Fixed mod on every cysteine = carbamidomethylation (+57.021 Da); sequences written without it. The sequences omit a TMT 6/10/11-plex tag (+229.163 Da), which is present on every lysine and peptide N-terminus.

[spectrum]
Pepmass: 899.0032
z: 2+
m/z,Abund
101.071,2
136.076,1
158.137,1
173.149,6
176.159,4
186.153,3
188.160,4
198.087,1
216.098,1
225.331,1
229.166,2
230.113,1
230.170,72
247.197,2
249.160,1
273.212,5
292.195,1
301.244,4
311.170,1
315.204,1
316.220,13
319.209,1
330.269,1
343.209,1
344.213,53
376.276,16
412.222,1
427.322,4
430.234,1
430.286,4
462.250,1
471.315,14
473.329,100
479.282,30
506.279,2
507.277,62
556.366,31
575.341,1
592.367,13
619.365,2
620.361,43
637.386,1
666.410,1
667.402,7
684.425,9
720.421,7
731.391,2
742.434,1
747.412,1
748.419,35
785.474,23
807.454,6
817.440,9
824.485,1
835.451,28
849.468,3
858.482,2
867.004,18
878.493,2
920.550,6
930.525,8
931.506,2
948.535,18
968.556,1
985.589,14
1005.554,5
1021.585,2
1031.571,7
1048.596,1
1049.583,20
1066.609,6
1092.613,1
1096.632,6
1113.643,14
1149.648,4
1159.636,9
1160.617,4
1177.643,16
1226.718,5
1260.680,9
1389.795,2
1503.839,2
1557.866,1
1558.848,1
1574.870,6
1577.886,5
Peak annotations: 376.276 -> y1, 473.329 -> y2, 849.468 -> y5, 344.213 -> b1, 507.277 -> b2, 620.361 -> b3, 748.419 -> b4, 835.451 -> b5, 948.535 -> b6, 1049.583 -> b7, 1177.643 -> b8, 556.366 -> y3-CH4SO, 684.425 -> y4-CH4SO, 785.474 -> y5-CH4SO, 985.589 -> y7-CH4SO, 1113.643 -> y8-CH4SO, 1389.795 -> y10-CH4SO, 731.391 -> b4-NH3, 817.440 -> b5-H2O, 930.525 -> b6-H2O, 931.506 -> b6-NH3, 1031.571 -> b7-H2O, 1159.636 -> b8-H2O, 1160.617 -> b8-NH3, 1260.680 -> b9-CH4SO, 316.220 -> a1, 479.282 -> a2, 592.367 -> a3, 720.421 -> a4, 807.454 -> a5, 1021.585 -> a7, 1149.648 -> a8, 867.004 -> prec-CH4SO²⁺, 198.087 -> int(QS-H2O), 216.098 -> int(QS), 230.113 -> int(TQ), 101.071 -> immonium Q, 136.076 -> immonium Y, 230.170 -> intact tag
Shortlist:
1) NYIQSLTQM[+15.9949]PK (99%)
Mods: oxidation on M9; Chemical formula: C74[13C]8H135N17[15N]2O23S; Theoretical neutral mass: 1795.9908 Da; Precursor error: +0.6 ppm; Share of listed intensity explained: 84%; Bonds covered: 10 of 10; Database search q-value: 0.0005; Measured neutral mass: 1795.992 Da

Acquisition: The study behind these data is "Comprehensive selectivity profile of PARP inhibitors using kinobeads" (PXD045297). The sample is from Homo sapiens. The digest was prepared with trypsin.